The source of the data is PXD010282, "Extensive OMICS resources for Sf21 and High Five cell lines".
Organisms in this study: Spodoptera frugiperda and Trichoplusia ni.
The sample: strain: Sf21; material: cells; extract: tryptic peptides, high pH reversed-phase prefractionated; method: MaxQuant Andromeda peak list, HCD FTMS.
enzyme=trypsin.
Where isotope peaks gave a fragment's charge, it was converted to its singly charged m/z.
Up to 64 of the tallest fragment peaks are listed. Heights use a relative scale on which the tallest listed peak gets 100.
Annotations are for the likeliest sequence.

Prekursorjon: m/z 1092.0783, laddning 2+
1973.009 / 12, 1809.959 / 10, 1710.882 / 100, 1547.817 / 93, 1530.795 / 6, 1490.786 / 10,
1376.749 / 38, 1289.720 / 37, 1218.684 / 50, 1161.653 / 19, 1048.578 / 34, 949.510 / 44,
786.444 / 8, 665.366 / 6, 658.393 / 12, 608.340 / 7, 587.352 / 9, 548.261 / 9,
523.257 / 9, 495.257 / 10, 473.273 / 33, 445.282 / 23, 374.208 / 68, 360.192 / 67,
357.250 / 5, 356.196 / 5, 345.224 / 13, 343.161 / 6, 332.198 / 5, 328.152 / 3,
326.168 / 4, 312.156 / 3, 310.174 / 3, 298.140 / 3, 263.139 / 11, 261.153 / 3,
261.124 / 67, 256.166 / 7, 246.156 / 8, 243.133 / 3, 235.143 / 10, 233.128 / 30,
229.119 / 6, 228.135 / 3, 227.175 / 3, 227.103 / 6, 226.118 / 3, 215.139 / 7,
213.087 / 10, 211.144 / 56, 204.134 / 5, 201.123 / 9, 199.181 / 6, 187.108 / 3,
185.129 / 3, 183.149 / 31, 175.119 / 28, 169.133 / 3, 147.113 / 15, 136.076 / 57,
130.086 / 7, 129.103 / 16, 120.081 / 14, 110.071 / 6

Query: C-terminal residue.
Arginine (R)

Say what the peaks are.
{"175.119": "y1 +R", "246.156": "y2 +A", "345.224": "y3 +V", "587.352": "y5 +LE", "658.393": "y6 +A", "786.444": "y7 +Q", "949.510": "y8 +Y", "1048.578": "y9 +V", "1161.653": "y10 +L", "1218.684": "y11 +G", "1289.720": "y12 +A", "1376.749": "y13 +S", "1490.786": "y14 +N", "1547.817": "y15 +G", "1710.882": "y16 +Y", "1809.959": "y17 +V", "1973.009": "y18 +Y", "211.144": "b2 +LP", "374.208": "b3 +Y", "473.273": "b4 +V", "1530.795": "y15-NH3", "356.196": "b3-H2O", "183.149": "a2", "445.282": "a4", "185.129": "int AL", "201.123": "int EV-CO", "215.139": "int LE-CO", "229.119": "int EV", "233.128": "int PY-CO", "235.143": "int YV-CO", "243.133": "int LE", "261.124": "int PY", "263.139": "int YV", "360.192": "int PYV", "523.257": "int PYVY", "136.076": "immonium Y"}

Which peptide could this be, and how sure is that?
LPYVYGNSAGLVYQALEVAR [0.99]

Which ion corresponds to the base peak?
That peak, m/z 1710.882, is y16: the last 16 residues (YGNSAGLVYQALEVAR), charge 1+.

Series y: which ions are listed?
y1, y2, y3, y5, y6, y7, y8, y9, y10, y11, y12, y13, y14, y15, y16, y17 and y18.

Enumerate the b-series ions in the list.
b2, b3 and b4.